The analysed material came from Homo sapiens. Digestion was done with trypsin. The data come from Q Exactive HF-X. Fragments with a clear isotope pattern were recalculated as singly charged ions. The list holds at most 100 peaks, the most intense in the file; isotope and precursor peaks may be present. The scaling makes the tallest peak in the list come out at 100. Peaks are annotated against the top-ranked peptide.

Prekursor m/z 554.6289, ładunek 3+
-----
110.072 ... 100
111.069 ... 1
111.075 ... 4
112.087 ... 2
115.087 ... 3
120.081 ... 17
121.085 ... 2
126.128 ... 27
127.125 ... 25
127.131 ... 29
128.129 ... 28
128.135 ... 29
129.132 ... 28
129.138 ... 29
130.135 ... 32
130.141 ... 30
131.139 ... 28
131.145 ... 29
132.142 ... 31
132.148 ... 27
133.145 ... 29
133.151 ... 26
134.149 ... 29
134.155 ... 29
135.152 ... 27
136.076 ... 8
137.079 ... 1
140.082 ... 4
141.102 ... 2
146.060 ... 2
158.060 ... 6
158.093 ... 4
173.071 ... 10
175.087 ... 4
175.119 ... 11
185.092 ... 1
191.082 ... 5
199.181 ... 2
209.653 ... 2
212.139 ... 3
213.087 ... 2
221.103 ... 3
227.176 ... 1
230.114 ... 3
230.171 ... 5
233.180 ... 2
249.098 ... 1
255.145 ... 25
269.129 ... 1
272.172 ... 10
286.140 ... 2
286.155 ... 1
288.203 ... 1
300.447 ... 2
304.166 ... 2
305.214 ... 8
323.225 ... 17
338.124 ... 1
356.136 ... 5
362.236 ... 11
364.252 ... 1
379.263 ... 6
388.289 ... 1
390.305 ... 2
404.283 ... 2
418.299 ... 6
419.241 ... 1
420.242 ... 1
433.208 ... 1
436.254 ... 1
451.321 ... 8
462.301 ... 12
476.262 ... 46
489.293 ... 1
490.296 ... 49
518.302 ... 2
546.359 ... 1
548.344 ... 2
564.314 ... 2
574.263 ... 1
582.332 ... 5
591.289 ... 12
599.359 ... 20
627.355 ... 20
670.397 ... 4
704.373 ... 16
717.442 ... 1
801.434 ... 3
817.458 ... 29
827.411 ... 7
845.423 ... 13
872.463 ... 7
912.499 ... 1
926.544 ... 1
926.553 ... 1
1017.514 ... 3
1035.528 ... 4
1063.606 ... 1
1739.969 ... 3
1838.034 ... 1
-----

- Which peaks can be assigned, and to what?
  110.072 is imm. H, 111.075 is imm. H iso1, 112.087 is imm. R-NH3, 120.081 is imm. F, 121.085 is imm. F iso1, 126.128 is reporter, 127.125 is reporter, 127.131 is reporter, 128.129 is reporter, 128.135 is reporter, 129.132 is reporter, 129.138 is reporter, 130.135 is reporter, 130.141 is reporter, 131.139 is reporter, 131.145 is reporter, 132.142 is reporter, 132.148 is reporter, 133.145 is reporter, 133.151 is reporter, 134.149 is reporter, 134.155 is reporter, 135.152 is reporter, 158.093 is y1-NH3, 175.119 is y1, 199.181 is int(LL-CO), 227.176 is int(LL), 255.145 is y2-NH3, 272.172 is y2, 286.140 is int(LDG), 305.214 is cleaved tag, 356.136 is int(HW[Dioxidation]), 362.236 is b1, 419.241 is y3, 433.208 is int(LDGF), 462.301 is a2, 476.262 is y4, 490.296 is b2, 574.263 is y5-NH3, 591.289 is y5, 599.359 is a3, 627.355 is b3, 704.373 is y6, 817.458 is y7, 827.411 is b4-H2O, 845.423 is b4, 1017.514 is y8-H2O, 1035.528 is y8

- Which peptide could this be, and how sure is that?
  [TMTpro]-GQHW[Dioxidation]LLDGFPR
Reliability: 90%

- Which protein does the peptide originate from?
  Adenylate kinase 4, mitochondrial (AK4, P27144), residues 82 to 92.

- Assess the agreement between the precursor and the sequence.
  From the calculated m/z, 554.6288, an error of +0.1 ppm follows.

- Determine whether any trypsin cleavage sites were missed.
  No missed cleavages.

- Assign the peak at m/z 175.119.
  The peak at m/z 175.119 is the ion y1, which here means the last residue (R), charge 1+.